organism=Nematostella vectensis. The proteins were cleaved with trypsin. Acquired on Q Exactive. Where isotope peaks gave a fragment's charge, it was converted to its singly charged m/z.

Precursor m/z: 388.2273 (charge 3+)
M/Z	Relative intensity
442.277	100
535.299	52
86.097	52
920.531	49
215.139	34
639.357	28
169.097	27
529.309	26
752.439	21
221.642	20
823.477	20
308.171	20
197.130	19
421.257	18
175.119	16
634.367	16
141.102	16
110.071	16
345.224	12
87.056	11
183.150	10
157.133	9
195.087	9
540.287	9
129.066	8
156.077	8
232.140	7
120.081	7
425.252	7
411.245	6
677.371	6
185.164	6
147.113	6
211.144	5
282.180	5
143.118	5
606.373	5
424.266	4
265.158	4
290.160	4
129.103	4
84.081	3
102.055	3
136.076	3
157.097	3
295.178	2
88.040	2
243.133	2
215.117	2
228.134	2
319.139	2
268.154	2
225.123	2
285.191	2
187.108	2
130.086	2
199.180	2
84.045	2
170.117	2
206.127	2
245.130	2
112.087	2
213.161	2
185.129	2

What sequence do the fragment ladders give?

The 3+ precursor ion, m/z 388.2273, has neutral mass 1161.660 Da.

Take water plus a proton (19.018) as the start and read the y series from the C-terminus:
y1 175.119: +156.101 = R
y2 232.140: +57.021 = G
y3 345.224: +113.084 = L/I
y4 442.277: +97.053 = P
y5 529.309: +87.032 = S
From the last y ion up to MH+: 633.36 = an open gap

From the N-terminus, the b series, with one proton (1.007) as its origin:
b2 195.087: +194.080 = possibly G + H
b3 308.171: +113.084 = L/I
b4 421.257: +113.086 = L/I
b5 535.299: +114.042 = N
b6 634.367: +99.068 = V

What the steps support is <gap 194.080>LLNVSPLGR; they leave the rest open. L is written for L/I.

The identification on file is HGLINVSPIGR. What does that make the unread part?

194.080: HG, 194.080 by calculation
Whole peptide: calculated 1161.662 Da, measured 1161.660.

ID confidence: confident, 99%
Annotated peaks: 86.097 L/I immonium; 87.056 N immonium; 110.071 H immonium; 112.087 R-NH3 immonium; 169.097 internal VS-H2O; 175.119 y1; 183.150 internal PI-CO; 187.108 internal VS; 195.087 b2; 211.144 internal PI; 215.117 y2-NH3; 221.642 y4^2; 228.134 internal IN; 232.140 y2; 265.158 y5^2; 268.154 b5^2; 290.160 b3-H2O; 308.171 b3; 345.224 y3; 421.257 b4; 424.266 y4-H2O; 425.252 y4-NH3; 442.277 y4; 529.309 y5; 535.299 b5; 606.373 a6; 634.367 b6